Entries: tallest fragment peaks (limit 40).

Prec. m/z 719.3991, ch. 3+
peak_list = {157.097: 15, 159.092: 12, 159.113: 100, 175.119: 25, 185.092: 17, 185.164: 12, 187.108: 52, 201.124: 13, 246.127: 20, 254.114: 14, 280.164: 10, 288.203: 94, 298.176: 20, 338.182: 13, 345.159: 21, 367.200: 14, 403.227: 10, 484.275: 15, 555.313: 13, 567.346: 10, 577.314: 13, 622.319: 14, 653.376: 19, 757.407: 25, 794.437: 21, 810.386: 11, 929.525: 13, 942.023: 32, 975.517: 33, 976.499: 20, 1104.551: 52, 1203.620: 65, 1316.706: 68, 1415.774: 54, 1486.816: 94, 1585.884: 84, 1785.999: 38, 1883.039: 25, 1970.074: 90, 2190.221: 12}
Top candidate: SVSPSLVAVLVEGGAHHLDLR, probability 99%
Calculated mass: 2155.1750 Da; Error: +0.2 ppm; Matched intensity: 79%; Backbone bonds with an ion: 14 of 20; Protein match: Dipeptidyl peptidase 2 (NEMVEDRAFT_v1g84126, A7RK54); Residues the ladder does not order: S1-V2, S5-L6, G13-H16, H17-L18
Peak identities:
  157.097 SP-CO internal
  159.113 a2
  175.119 y1
  185.092 SP internal
  187.108 b2
  201.124 SL internal
  280.164 PSL-H2O internal
  288.203 y2
  298.176 PSL internal
  403.227 y3
  567.346 PSLVAV internal
  653.376 y5
  942.023 y18^2+
  975.517 y9
  1104.551 y10
  1203.620 y11
  1316.706 y12
  1415.774 y13
  1486.816 y14
  1585.884 y15
  1785.999 y17
  1883.039 y18
  1970.074 y19

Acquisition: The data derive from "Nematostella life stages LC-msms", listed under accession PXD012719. Sample source (organism): Nematostella vectensis. Digestion of the proteins employed trypsin. MS used: Q Exactive. These are deconvoluted peaks, so an ion of higher charge, the precursor included, can appear at its 1+ m/z.